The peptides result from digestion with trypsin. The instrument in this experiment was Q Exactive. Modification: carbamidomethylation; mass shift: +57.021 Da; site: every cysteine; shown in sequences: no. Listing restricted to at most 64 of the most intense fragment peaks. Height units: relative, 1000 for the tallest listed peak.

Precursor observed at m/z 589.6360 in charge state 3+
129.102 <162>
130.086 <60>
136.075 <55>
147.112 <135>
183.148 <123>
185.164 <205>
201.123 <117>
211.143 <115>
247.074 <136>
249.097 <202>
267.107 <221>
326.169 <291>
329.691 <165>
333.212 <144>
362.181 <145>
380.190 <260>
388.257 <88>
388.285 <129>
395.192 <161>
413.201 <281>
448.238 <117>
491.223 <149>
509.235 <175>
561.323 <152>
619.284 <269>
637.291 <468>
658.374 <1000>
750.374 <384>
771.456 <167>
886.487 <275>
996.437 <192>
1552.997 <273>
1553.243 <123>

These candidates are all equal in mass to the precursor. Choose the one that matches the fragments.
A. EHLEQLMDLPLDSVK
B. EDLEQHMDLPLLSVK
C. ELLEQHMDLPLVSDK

A - EHLEQLMDLPLDSVK. Matched fragment ions of the b and y series: 14 for A, 2 for B and 9 for C.

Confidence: confident, 99%
Interpreted peaks:
| m/z | ion |
|---|---|
| 129.102 | y1-H2O |
| 130.086 | y1-NH3 |
| 147.112 | y1 |
| 183.148 | int LP-CO |
| 211.143 | int LP |
| 247.074 | int MD |
| 249.097 | b2-H2O |
| 267.107 | b2 |
| 326.169 | int DLP |
| 329.691 | y6++ |
| 333.212 | y3 |
| 362.181 | b3-H2O |
| 380.190 | b3 |
| 413.201 | int PLDS |
| 448.238 | y4 |
| 491.223 | b4-H2O |
| 509.235 | b4 |
| 561.323 | y5 |
| 619.284 | b5-H2O |
| 637.291 | b5 |
| 658.374 | y6 |
| 750.374 | b6 |
| 771.456 | y7 |
| 886.487 | y8 |
| 996.437 | b8 |